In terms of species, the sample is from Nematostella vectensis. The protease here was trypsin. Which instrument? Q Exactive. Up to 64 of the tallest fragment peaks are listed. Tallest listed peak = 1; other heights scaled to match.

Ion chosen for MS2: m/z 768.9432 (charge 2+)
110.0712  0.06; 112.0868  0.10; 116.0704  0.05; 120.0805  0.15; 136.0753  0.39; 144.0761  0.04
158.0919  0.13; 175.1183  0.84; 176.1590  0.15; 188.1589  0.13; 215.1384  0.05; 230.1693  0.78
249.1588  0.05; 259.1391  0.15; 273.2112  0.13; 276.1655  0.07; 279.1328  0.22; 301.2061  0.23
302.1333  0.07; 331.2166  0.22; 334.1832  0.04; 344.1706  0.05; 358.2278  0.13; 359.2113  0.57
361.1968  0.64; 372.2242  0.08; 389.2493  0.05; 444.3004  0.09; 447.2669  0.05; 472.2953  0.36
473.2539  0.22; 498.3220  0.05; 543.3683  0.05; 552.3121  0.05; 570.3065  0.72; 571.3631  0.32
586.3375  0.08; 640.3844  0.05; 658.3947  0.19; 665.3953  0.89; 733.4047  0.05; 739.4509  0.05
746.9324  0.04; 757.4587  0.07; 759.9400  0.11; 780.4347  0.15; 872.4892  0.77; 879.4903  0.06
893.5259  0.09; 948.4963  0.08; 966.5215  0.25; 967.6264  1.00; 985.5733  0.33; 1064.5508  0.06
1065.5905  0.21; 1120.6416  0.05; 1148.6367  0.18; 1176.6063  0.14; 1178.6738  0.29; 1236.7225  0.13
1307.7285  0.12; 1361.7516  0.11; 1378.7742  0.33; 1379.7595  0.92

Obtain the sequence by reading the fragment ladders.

Precursor m/z 768.9432, charge 2+, neutral mass 1535.872 Da.

Take water plus a proton (19.018) as the start and read the y series from the C-terminus:
y1 175.1183: +156.1005 = R
y2 276.1655: +101.0472 = T
y3 389.2493: +113.0838 = L/I
y4 552.3121: +163.0628 = Y
y5 665.3953: +113.0832 = L/I
y7 879.4903: +214.0950 = tentatively D + V, order unknown
y8 966.5215: +87.0312 = S
y9 1065.5905: +99.0690 = V
y10 1178.6738: +113.0833 = L/I
Whole peptide (MH+) minus the last y ion: 358.21 = E with the terminal +229.16

b-ion series, N-terminus onward, starting at 1.007 (a proton):
b1 359.2113: +358.2040 = E with the terminal +229.16
b2 472.2953: +113.0840 = L/I
b3 571.3631: +99.0678 = V
b4 658.3947: +87.0316 = S
b5 757.4587: +99.0640 = V
b6 872.4892: +115.0305 = D
b7 985.5733: +113.0841 = L/I
b8 1148.6367: +163.0634 = Y
From the end of the b ladder to the whole peptide (MH+, less water): 370.23 = a stretch that the mass alone does not identify

Assigned peptide (tmt)-ELVSVDLYLTR, theoretical mass 1535.876 Da. The steps do not tell L from I, so the letters chosen there are not shown by the ladders.

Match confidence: high, 99%
Annotation: 175.12 y1; 276.17 y2; 389.25 y3; 552.31 y4; 665.40 y5; 879.49 y7; 966.52 y8; 1065.59 y9; 1178.67 y10; 359.21 b1; 472.30 b2; 571.36 b3; 658.39 b4; 757.46 b5; 872.49 b6; 985.57 b7; 1148.64 b8; 158.09 y1-NH3; 259.14 y2-NH3; 372.22 y3-NH3; 640.38 b4-H2O; 739.45 b5-H2O; 331.22 a1; 444.30 a2; 543.37 a3; 1120.64 a8; 759.94 precursor-H2O²⁺; 215.14 internal LT; 302.13 internal SVD; 112.09 Imm-R-NH3; 136.08 Imm-Y; 230.17 intact tag